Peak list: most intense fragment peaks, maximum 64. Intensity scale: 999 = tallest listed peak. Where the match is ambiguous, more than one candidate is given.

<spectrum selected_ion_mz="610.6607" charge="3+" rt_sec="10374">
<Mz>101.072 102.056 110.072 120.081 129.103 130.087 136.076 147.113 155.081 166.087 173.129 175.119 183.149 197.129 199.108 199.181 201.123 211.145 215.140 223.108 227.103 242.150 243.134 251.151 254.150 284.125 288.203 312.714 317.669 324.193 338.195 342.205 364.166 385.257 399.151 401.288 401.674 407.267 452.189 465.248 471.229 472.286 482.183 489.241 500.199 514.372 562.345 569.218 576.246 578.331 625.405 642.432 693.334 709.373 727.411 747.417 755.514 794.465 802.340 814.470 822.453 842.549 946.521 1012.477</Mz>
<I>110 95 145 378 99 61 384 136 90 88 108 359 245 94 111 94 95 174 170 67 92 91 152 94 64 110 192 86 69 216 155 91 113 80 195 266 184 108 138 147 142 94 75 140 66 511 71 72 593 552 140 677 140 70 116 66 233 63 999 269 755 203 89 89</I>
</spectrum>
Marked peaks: 175.119 [y1 +R] | 288.203 [y2 +L] | 401.288 [y3 +L] | 514.372 [y4 +L] | 642.432 [y5 +Q] | 755.514 [y6 +L] | 842.549 [y7 +S] | 243.134 [b2 +EL] | 342.205 [b3 +V] | 489.241 [b4 +M(+15.99)] | 625.405 [y5-NH3] | 324.193 [b3-H2O] | 471.229 [b4-H2O] | 102.056 [a1] | 215.140 [a2] | 284.125 [internal PGE] | 399.151 [internal PGED] | 500.199 [internal PGEDT] | 101.072 [imm Q]
ID: ELVM(+15.99)PGEDTSLQLLLR
Assignment confidence: firm, 99%
Lower-ranked matches: none
PTMs: oxidation on M4
Formula: C79H136N20O27S
Theoretical neutral mass: 1828.9605 Da
Share of listed intensity explained: 34%
Bond coverage: 10 of 15
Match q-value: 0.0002
Taxon: Gallus gallus

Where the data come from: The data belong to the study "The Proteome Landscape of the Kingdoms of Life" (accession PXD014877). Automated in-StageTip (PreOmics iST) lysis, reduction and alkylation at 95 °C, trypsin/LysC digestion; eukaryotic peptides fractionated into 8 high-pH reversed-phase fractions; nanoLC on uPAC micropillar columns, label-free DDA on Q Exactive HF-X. Sample details: organism: Gallus gallus; fraction: high-pH fraction 7. Proteolysis: trypsin. Fragment ions were generated by HCD.